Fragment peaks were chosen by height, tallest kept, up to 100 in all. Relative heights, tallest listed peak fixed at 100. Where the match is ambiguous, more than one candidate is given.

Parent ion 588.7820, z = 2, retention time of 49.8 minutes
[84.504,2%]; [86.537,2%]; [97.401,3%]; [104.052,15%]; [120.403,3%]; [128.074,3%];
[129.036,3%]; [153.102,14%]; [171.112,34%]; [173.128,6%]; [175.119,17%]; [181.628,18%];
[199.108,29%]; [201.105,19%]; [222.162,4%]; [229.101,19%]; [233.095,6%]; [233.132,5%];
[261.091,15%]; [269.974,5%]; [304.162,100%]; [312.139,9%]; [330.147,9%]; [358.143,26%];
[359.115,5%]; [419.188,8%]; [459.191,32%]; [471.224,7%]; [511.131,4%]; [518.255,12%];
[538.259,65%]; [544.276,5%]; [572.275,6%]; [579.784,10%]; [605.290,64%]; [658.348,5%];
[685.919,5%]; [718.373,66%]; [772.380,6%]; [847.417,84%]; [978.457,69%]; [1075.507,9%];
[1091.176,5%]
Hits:
1) TPMEISVDER (0.99)
Modifications: none | Molecular formula: C48H81N13O19S | Precursor mass error: +0.2 ppm | Neutral mass: 1175.549 Da | Stretches of unproven order: none
Fragment assignments:
ion	m/z
imm M	104.052
a2	171.112
y1	175.119
b2	199.108
int PM-CO	201.105
int PM	229.101
int ME-CO	233.095
int ME	261.091
y2	304.162
b3-H2O	312.139
b3	330.147
int PME	358.143
y3	419.188
b4	459.191
int PMEI	471.224
y4	518.255
y9^2+	538.259
a5	544.276
b5	572.275
y5	605.290
y6	718.373
y7	847.417
y8	978.457
y9	1075.507

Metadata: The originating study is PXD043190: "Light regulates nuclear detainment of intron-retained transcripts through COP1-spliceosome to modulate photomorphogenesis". Sample species: Arabidopsis thaliana. Sample conditions: genotype: DCS1 overexpression (YFP tag); treatment: immunoprecipitation bait DCS1 (YFP tag). enzyme=trypsin. Run on Orbitrap Fusion, fragmented with HCD.